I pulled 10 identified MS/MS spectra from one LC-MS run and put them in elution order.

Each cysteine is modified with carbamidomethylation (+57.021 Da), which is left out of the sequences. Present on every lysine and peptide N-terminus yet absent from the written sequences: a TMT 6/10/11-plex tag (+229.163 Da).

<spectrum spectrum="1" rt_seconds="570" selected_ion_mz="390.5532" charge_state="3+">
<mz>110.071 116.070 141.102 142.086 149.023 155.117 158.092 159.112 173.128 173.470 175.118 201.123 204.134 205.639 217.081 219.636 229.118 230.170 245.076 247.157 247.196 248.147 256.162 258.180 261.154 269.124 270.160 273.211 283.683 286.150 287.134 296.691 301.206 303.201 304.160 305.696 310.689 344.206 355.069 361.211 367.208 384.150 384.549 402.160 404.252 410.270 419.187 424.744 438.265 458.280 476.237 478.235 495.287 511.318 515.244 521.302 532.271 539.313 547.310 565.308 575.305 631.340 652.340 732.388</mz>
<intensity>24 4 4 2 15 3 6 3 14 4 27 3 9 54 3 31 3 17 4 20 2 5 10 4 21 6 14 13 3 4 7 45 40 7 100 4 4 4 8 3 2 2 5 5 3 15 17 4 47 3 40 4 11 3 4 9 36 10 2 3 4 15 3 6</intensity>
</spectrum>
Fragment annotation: 110.07 H immonium, 158.09 y1-NH3, 173.13 internal TV-CO, 175.12 y1, 201.12 internal TV, 217.08 internal DE-CO, 219.64 b2++, 229.12 internal LD, 230.17 tag ion, 245.08 internal DE, 261.15 b3-H2O++, 270.16 b3++, 273.21 a1, 286.15 y2-H2O, 287.13 y2-NH3, 301.21 b1, 304.16 y2, 310.69 b4-H2O++, 384.55 p-H2O+++, 402.16 y3-NH3, 410.27 a2, 419.19 y3, 424.74 b6-H2O++, 438.27 b2, 511.32 a3, 515.24 y4-NH3, 521.30 b3-H2O, 532.27 y4, 539.31 b3, 631.34 y5, 732.39 y6
Assignment: AHTVLDER
Confidence in the match: confident
Bond coverage: 7 of 7
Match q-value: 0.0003
Measured neutral mass: 1168.638 Da

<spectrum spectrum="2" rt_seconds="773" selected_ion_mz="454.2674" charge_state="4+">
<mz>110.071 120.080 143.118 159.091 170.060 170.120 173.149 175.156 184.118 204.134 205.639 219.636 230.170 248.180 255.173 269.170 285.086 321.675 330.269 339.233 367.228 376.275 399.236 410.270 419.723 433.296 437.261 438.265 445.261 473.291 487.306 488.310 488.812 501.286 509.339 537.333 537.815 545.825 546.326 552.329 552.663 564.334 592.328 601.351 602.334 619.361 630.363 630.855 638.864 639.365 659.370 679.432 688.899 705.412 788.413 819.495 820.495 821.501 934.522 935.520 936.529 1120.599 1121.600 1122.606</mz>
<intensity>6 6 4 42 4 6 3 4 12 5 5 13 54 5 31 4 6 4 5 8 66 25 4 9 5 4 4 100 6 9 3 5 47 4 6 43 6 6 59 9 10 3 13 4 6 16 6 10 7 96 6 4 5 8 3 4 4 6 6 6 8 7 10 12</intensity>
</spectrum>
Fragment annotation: 110.07 H immonium, 159.09 W immonium, 184.12 b1++, 219.64 b2++, 230.17 tag ion, 269.17 b3++, 339.23 a1, 367.23 b1, 376.28 y1, 399.24 b6+++, 410.27 a2, 419.72 b5++, 438.27 b2, 473.29 y2-NH3, 487.31 internal KE, 488.81 y4++, 509.34 a3, 537.33 b3, 537.82 y5-NH3++, 546.33 y5++, 601.35 y3-H2O, 602.33 y3-NH3, 619.36 y3, 630.36 y6-H2O++, 630.86 y6-NH3++, 639.37 y6++, 659.37 internal WDK, 688.90 y7++, 788.41 internal WDKE
Assignment: HAVWDKENK
Confidence in the match: confident
Bond coverage: 7 of 8
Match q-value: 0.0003
Measured neutral mass: 1813.040 Da

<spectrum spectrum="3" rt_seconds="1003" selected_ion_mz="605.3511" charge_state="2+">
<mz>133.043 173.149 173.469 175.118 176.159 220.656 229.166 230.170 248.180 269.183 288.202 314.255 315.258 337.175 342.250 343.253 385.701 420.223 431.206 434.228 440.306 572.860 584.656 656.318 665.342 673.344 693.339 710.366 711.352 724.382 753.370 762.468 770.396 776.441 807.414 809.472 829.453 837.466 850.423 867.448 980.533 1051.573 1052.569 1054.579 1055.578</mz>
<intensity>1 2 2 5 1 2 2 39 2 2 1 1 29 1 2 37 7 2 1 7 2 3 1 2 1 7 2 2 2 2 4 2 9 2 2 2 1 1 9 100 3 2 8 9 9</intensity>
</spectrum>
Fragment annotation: 133.04 C(cam) immonium, 175.12 y1, 230.17 tag ion, 288.20 y2, 315.26 a1, 337.18 y5++, 343.25 b1, 385.70 y6++, 420.22 internal PPPQ, 431.21 y3-NH3, 434.23 y7++, 440.31 b2, 656.32 y5-NH3, 673.34 y5, 693.34 internal PPPQCL, 753.37 y6-NH3, 762.47 b5, 770.40 y6, 850.42 y7-NH3, 867.45 y7
Assignment: IPPPQCLR
Confidence in the match: confident
Bond coverage: 6 of 7
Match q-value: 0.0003
Measured neutral mass: 1208.688 Da

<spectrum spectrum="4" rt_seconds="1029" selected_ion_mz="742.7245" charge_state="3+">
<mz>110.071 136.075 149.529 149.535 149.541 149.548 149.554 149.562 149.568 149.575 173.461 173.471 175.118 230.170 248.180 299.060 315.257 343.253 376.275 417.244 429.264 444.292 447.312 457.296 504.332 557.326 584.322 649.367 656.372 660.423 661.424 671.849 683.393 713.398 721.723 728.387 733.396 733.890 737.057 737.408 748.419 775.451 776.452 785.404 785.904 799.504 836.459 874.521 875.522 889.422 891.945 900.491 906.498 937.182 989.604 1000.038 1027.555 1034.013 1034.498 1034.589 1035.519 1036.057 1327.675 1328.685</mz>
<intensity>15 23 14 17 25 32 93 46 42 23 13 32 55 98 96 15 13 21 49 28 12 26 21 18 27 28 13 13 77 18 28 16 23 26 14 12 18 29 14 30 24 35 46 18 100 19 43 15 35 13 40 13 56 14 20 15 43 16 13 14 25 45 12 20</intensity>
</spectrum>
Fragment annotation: 175.12 y1, 230.17 tag ion, 444.29 y4, 457.30 b2, 656.37 y6, 671.85 b10++, 728.39 b11++, 737.06 p-NH3+++, 785.90 b12++, 891.95 b14++, 900.49 b6
Assignment: NIVTENNRGDLDPDVAVR
Confidence in the match: probable
Bond coverage: 7 of 17
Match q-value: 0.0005
Measured neutral mass: 2225.152 Da

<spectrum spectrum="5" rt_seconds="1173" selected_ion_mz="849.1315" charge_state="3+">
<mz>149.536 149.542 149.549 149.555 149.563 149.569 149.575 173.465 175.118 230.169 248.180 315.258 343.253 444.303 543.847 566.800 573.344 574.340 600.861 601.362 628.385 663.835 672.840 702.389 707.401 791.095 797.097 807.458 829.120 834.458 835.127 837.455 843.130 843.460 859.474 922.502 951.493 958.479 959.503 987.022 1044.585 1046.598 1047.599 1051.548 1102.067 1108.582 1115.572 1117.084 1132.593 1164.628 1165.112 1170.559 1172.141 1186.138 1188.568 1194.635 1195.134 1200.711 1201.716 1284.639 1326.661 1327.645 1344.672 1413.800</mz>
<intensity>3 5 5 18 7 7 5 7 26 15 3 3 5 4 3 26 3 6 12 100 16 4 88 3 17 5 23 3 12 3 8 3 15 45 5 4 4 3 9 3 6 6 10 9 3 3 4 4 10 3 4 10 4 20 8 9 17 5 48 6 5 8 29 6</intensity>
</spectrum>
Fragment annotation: 175.12 y1, 230.17 tag ion, 315.26 a1, 343.25 b1, 444.30 y3, 543.85 b6++, 566.80 y9++, 573.34 y4, 574.34 internal DKT, 601.36 b7++, 628.39 b4, 663.84 y11-H2O++, 672.84 y11++, 702.39 y5, 707.40 b9++, 807.46 b11++, 843.13 p-H2O+++, 843.46 p-NH3+++, 922.50 b13++, 959.50 y14++, 987.02 b14++, 1051.55 b15++, 1102.07 y17++, 1115.57 y9-NH3, 1132.59 y9, 1186.14 b17++, 1201.72 b7, 1326.66 y11-H2O, 1327.65 y11-NH3, 1344.67 y11, 1413.80 b9
Assignment: LGIDKTDPDSLTEEEIRR
Confidence in the match: confident
Bond coverage: 10 of 17
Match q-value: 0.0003
Measured neutral mass: 2544.373 Da

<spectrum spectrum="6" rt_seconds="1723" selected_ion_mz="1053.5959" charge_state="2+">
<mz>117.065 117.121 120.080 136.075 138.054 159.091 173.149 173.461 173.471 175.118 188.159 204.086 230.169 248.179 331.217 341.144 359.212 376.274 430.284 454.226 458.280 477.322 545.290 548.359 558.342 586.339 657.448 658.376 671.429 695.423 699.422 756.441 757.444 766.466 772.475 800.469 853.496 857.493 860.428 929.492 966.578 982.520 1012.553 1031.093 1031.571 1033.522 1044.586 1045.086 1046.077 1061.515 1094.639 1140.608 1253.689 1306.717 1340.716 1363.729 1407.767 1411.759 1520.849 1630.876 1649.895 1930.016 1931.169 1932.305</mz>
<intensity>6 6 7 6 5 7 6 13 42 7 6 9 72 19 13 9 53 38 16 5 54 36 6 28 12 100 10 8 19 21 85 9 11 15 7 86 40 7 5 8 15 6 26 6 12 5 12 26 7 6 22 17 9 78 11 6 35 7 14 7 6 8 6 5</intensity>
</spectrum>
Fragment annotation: 120.08 F immonium, 230.17 tag ion, 331.22 a1, 341.14 internal PDQ, 359.21 b1, 376.27 y1, 430.28 a2, 454.23 internal PDQI, 458.28 b2, 477.32 y2, 548.36 y3, 558.34 a3, 586.34 b3, 671.43 a4, 695.42 y4, 699.42 b4, 766.47 y5, 772.48 a5, 800.47 b5, 853.50 y6, 966.58 y7, 1012.55 b7, 1044.59 p-H2O++, 1045.09 p-NH3++, 1094.64 y8, 1140.61 b8, 1253.69 b9, 1306.72 y10, 1340.72 b10, 1407.77 y11, 1411.76 b11, 1520.85 y12
Assignment: EVQITPDQISAFATK
Confidence in the match: confident
Bond coverage: 13 of 14
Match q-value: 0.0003
Measured neutral mass: 2105.177 Da

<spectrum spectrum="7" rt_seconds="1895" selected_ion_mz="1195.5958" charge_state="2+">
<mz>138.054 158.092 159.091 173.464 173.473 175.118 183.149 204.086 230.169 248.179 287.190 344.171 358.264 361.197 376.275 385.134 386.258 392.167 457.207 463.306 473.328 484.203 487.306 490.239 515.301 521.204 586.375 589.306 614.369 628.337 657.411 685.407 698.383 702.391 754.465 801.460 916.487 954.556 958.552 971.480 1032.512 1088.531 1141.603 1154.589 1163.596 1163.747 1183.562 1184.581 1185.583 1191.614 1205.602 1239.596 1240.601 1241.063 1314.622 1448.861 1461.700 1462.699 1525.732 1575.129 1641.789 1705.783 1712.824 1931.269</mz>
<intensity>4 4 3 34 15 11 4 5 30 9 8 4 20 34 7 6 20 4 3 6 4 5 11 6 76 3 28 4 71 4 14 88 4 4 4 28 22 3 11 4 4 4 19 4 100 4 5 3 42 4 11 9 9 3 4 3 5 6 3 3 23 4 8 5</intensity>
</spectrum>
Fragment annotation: 158.09 y1-NH3, 159.09 W immonium, 175.12 y1, 230.17 tag ion, 287.19 b1, 344.17 y2-NH3, 358.26 a2, 361.20 y2, 385.13 internal PGDD, 386.26 b2, 484.20 internal PGDDV, 487.31 a3, 490.24 y3, 515.30 b3, 521.20 internal PM[Oxidation]FE, 586.38 a4, 589.31 y4, 614.37 b4, 657.41 a5, 685.41 b5, 702.39 y5, 801.46 y6, 916.49 y7, 1088.53 y9, 1141.60 b9-CH4SO, 1163.60 p-CH4SO++, 1185.58 y10, 1205.60 b9, 1314.62 y11, 1461.70 y12, 1462.70 y12 13C, 1525.73 b13-CH4SO, 1641.79 y14-CH4SO, 1705.78 y14, 1712.82 y15-CH4SO
Assignment: GVEVAPM[Oxidation]FEPGDDVIVEWR
Confidence in the match: confident
Bond coverage: 16 of 18
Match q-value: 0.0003
Measured neutral mass: 2389.177 Da

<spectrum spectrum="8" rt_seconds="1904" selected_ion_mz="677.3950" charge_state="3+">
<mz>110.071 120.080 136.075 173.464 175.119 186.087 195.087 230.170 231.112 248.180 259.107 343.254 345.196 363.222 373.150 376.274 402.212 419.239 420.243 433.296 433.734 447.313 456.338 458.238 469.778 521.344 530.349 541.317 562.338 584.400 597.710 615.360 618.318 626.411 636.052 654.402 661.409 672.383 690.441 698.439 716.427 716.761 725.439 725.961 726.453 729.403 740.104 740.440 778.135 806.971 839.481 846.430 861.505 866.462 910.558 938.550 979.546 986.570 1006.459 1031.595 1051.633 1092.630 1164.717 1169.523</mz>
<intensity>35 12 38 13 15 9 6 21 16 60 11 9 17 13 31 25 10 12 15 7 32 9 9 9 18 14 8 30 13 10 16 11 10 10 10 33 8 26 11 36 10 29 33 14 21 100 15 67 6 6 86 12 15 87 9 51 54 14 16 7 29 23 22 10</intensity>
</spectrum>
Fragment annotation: 110.07 H immonium, 120.08 F immonium, 175.12 y1, 186.09 internal AN, 195.09 internal HG, 230.17 tag ion, 345.20 b1, 402.21 y3-NH3, 419.24 y3, 433.73 y8++, 541.32 b3, 615.36 y5, 626.41 a4, 654.40 b4, 672.38 y6, 725.44 b5, 729.40 y7, 839.48 b6, 866.46 y8, 910.56 a7, 938.55 b7, 979.55 y9, 1051.63 b8, 1092.63 y10, 1164.72 b9
Assignment: DPVLANVILHGGPVPFR
Confidence in the match: confident
Bond coverage: 13 of 16
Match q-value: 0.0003
Measured neutral mass: 2029.163 Da

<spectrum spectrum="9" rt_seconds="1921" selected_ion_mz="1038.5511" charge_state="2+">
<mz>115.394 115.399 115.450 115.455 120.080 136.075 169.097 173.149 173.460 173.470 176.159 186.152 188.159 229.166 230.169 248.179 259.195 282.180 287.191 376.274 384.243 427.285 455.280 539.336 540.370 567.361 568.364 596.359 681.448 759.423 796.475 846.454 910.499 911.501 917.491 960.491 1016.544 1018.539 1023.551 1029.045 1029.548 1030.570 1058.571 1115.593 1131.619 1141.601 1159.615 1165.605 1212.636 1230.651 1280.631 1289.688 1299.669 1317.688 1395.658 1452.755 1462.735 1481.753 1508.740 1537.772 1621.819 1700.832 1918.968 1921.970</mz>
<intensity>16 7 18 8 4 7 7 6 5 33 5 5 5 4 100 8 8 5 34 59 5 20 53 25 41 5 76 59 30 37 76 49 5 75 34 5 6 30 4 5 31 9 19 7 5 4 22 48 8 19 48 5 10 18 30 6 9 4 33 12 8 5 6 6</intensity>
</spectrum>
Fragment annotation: 120.08 F immonium, 136.08 Y immonium, 169.10 internal PA, 230.17 tag ion, 259.20 a1, 282.18 internal PAI, 287.19 b1, 376.27 y1, 384.24 b2, 427.29 a3, 455.28 b3, 539.34 y2, 540.37 a4, 568.36 b4, 596.36 y3, 681.45 b5, 759.42 y4, 796.48 b6, 846.45 y5, 911.50 b7, 917.49 y6, 1018.54 y7, 1029.55 p-H2O++, 1030.57 a8, 1058.57 b8, 1131.62 a9, 1141.60 b9-H2O, 1159.62 b9, 1165.61 y8, 1212.64 b10-H2O, 1230.65 b10, 1280.63 y9, 1289.69 a11, 1299.67 b11-H2O, 1317.69 b11, 1395.66 y10, 1462.74 b12-H2O, 1508.74 y11, 1537.77 b13, 1621.82 y12, 1700.83 b14
Assignment: GPAILDDFTASYGYK
Confidence in the match: confident
Bond coverage: 14 of 14
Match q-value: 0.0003
Measured neutral mass: 2075.088 Da

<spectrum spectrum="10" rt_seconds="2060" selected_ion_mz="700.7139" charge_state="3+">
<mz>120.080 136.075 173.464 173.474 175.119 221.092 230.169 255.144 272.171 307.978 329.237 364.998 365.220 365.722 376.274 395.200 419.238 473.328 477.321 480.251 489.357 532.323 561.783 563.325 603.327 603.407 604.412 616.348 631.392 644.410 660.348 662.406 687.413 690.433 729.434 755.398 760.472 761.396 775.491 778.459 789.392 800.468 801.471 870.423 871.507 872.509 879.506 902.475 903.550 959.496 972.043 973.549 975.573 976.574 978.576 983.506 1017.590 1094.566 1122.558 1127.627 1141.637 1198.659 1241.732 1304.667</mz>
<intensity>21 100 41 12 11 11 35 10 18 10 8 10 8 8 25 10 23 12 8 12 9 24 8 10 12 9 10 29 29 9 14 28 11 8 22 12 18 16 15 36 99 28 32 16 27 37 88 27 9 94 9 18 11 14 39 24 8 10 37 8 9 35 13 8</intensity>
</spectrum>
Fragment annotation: 120.08 F immonium, 136.08 Y immonium, 175.12 y1, 221.09 internal GY, 230.17 tag ion, 255.14 y2-NH3, 272.17 y2, 419.24 y3, 532.32 y4, 603.33 b4, 631.39 y5, 660.35 b5, 761.40 a6, 778.46 y6, 789.39 b6, 879.51 y7, 902.48 b7, 959.50 b8, 978.58 y8, 1094.57 a9, 1122.56 b9, 1141.64 y9, 1198.66 y10, 1304.67 b11-H2O
Assignment: NTGTGEIGYVTFVLFPR
Confidence in the match: confident
Bond coverage: 13 of 16
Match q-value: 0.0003
Measured neutral mass: 2099.120 Da

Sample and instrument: The biological source of the sample is Thermochaetoides thermophila. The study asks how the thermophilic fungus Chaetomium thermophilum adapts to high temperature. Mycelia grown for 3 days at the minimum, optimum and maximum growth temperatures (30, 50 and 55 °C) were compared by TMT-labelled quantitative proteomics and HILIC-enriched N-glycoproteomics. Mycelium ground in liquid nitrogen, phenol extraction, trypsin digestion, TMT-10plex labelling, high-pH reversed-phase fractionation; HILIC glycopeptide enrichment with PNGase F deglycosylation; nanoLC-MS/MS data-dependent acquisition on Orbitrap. Sample conditions: strain: CGMCC 3.17990; material: mycelium; medium: CCM medium; time: 3 days growth; temperature: 30, 50 and 55 °C mixed in one TMT set; fraction: 7. Cleavage enzyme: trypsin. Peptides were fragmented with HCD and the spectra were recorded on Q Exactive Plus.